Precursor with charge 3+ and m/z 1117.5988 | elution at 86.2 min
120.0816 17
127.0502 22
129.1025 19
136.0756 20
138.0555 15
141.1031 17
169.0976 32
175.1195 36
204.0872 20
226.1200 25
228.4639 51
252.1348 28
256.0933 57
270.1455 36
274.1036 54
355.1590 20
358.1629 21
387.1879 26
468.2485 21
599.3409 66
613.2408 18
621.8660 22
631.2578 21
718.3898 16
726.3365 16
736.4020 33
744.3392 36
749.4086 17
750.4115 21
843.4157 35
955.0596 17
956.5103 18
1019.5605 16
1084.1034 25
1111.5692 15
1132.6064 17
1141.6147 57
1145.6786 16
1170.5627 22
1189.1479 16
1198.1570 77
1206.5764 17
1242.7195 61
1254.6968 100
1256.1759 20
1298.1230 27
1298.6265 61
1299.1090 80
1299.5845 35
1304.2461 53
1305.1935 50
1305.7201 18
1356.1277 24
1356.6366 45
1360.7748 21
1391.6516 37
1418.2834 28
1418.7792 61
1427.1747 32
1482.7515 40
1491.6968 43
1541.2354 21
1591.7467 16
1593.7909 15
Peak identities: 599.3409: y5 | 736.4020: y6 | 1145.6786: y10 | 1242.7195: y11 | 621.8660: y11(2+) | 955.0596: y17(2+) | 1084.1034: y19(2+) | 1141.6147: y20(2+) | 1198.1570: y21(2+) | 1254.6968: y22(2+) | 1304.2461: y23(2+) | 1360.7748: y24(2+) | 1418.2834: y25(2+) | 274.1036: b3 | 387.1879: b4 | 631.2578: b6 | 744.3392: b7 | 843.4157: b8 | 956.5103: b9 | 718.3898: y6-H2O | 1132.6064: y20-H2O(2+) | 1189.1479: y21-H2O(2+) | 127.0502: b2-H2O | 256.0933: b3-H2O | 613.2408: b6-H2O | 726.3365: b7-H2O | 141.1031: int. PA-CO | 169.0976: int. PA | 226.1200: int. PQ | 358.1629: int. IED | 468.2485: int. PQEL | 1418.7792: y25(2+)+i
Sequence: GSEIEDLVLLDEESRPVNLPPALKHPQELL, 0.99
Modifications: none; Molecular formula: C149H244N38O49; Calculated monoisotopic mass: 3349.7769 Da; Matched intensity: 54%; Source protein: CDKN2A-interacting protein (CDKN2AIP, Q9NXV6); Residues: 551-580; Taxon: Homo sapiens; Neutral mass: 3349.775 Da

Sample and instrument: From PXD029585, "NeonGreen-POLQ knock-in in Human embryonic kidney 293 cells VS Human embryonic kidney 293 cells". Source organism: Homo sapiens. Conditions of this sample: strain: HEK-293T; material: nuclear extract; extract: mNeonGreen-Trap immunoprecipitation. Proteins were cut into peptides with trypsin. Mass spectrometer Orbitrap Exploris 480, fragmentation HCD.